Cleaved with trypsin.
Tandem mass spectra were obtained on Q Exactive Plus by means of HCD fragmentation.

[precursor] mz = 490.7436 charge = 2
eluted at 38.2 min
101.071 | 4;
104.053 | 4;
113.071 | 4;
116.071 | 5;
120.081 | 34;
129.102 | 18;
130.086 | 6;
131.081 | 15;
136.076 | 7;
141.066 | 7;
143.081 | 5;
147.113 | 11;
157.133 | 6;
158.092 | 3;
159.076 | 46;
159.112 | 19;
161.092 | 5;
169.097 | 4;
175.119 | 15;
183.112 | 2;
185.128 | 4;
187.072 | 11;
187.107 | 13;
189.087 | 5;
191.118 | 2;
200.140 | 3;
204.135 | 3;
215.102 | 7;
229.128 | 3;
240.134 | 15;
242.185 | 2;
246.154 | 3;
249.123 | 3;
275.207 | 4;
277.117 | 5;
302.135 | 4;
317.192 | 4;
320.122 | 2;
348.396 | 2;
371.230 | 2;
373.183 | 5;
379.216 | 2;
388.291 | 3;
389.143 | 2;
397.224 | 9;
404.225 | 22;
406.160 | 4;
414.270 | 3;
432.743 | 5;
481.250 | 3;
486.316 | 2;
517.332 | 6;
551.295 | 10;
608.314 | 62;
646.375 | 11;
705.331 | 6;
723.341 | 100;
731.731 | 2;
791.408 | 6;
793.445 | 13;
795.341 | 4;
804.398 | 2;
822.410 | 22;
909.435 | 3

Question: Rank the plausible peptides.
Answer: ASVDGFSAAR
Reliability: 99%
Other contenders: none found

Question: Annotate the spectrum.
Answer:
| m/z | ion |
|---|---|
| 723.34 | y7 |
| 608.31 | y6 |
| 159.08 | b2 |
| 120.08 | immonium F |
| 404.23 | y4 |
| 822.41 | y8 |
| 159.11 | int. SV-CO |
| 131.08 | a2 |
| 240.13 | b3-H2O |
| 175.12 | y1 |
| 187.11 | int. SV |
| 551.30 | y5 |
| 215.10 | int. VD |
| 141.07 | b2-H2O |
| 705.33 | y7-H2O |
| 143.08 | int. AA |
| 302.14 | int. SVD |
| 317.19 | y3 |
| 169.10 | int. SV-H2O |
| 909.44 | y9 |
| 246.15 | y2 |
| 229.13 | y2-NH3 |
| 158.09 | y1-NH3 |
| 804.40 | y8-H2O |
| 320.12 | int. DGF |
Probably co-isolated: DAFEELKK, 2+, precursor 490.26. Ions: y1 147.11, b2 187.07, y2 275.21, y3 388.29, y4 517.33, y5 646.38, y6 793.45